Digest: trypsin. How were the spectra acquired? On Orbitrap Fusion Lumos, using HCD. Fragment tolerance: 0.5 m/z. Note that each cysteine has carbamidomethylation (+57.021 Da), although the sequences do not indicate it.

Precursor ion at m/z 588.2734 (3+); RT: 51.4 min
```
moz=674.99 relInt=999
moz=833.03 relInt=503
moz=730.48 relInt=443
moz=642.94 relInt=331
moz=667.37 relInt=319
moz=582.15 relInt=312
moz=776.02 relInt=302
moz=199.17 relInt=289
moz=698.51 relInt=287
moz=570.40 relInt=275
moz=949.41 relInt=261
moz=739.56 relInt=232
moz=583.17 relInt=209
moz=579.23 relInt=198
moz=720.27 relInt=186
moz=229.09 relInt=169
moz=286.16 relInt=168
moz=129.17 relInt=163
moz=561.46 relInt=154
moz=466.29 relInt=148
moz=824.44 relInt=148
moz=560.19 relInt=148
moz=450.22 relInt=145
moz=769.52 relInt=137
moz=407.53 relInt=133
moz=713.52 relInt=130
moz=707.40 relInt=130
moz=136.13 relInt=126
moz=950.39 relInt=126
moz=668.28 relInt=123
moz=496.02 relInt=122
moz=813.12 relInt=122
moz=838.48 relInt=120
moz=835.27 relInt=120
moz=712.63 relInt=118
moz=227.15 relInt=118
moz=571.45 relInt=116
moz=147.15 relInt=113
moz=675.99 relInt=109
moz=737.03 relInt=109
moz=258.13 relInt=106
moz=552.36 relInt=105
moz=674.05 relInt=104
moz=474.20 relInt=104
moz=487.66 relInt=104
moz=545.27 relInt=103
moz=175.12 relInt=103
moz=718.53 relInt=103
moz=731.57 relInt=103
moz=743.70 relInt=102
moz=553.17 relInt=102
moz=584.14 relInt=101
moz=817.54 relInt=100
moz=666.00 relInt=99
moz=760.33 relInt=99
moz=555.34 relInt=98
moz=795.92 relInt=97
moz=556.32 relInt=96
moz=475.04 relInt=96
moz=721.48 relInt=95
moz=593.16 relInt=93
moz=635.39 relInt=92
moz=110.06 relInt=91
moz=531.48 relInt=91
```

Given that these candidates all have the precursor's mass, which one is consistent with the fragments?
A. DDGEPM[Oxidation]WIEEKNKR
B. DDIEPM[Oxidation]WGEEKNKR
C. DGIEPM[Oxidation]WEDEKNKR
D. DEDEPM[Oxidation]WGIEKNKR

It is C, DGIEPM[Oxidation]WEDEKNKR. Matched ions (b and y): 5 for A, 6 for B, 10 for C and 6 for D.

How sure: secure, 99%
Ion assignments: {"674.99": "y(10)^2", "730.48": "y(11)-18^2 or b(12)^2", "582.15": "parent-18^3", "739.56": "y(11)^2", "286.16": "b(3)", "824.44": "y(13)^2", "258.13": "a(3)", "674.05": "b(11)^2", "545.27": "y(4) or b(9)^2", "175.12": "y(1)", "795.92": "y(12)^2"}